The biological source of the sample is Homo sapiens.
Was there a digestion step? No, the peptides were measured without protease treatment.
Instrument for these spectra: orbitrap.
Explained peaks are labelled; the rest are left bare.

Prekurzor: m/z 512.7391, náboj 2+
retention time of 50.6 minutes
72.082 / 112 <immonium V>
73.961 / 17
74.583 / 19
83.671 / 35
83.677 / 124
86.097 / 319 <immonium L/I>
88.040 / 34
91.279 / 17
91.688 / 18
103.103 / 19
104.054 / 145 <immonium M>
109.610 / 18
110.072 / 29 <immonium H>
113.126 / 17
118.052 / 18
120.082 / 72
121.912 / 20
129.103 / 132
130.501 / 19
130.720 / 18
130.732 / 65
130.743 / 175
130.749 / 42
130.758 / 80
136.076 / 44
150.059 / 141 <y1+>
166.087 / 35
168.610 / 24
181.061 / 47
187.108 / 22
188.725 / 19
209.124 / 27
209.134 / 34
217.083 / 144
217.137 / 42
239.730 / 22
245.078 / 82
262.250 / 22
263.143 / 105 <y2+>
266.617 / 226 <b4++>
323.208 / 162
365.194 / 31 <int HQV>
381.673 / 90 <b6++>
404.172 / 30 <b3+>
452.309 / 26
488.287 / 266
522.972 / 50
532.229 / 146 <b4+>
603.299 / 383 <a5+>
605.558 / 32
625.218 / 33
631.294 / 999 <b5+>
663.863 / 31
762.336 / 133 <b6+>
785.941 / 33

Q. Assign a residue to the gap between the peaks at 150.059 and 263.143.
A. The peaks are 113.084 apart, matching leucine or isoleucine (L/I) with residue mass 113.084.

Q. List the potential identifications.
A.
* HEHQVMLM, probability 99%

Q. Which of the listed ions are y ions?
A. y1 and y2.